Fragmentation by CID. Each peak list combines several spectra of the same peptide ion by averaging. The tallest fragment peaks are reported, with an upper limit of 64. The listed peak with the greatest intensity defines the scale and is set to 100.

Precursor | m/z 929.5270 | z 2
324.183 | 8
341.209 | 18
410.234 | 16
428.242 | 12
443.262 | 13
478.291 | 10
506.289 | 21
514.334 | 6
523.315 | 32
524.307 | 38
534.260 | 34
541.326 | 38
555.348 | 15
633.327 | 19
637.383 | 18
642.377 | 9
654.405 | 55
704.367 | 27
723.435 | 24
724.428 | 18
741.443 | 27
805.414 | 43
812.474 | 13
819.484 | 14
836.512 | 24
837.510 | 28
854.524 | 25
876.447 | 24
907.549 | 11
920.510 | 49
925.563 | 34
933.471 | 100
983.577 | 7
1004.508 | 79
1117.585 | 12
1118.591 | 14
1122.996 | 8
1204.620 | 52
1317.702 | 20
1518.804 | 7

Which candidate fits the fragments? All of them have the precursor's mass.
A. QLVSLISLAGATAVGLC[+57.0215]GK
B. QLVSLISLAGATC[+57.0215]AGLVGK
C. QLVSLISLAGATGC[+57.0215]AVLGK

A, i.e. QLVSLISLAGATAVGLC[+57.0215]GK.

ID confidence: firm, 99%
Assignments: 324.183 -> b3-NH3, 341.209 -> b3, 410.234 -> b4-H2O, 428.242 -> b4, 523.315 -> b5-H2O, 524.307 -> b5-NH3, 534.260 -> y5, 541.326 -> b5, 633.327 -> y6, 637.383 -> b6-NH3, 654.405 -> b6, 704.367 -> y7, 723.435 -> b7-H2O, 724.428 -> b7-NH3, 741.443 -> b7, 805.414 -> y8, 836.512 -> b8-H2O, 837.510 -> b8-NH3, 854.524 -> b8, 876.447 -> y9, 907.549 -> b9-H2O, 920.510 -> parent-H2O(2+), 925.563 -> b9, 933.471 -> y10, 1004.508 -> y11, 1117.585 -> y12, 1118.591 -> y12 M+1, 1204.620 -> y13, 1317.702 -> y14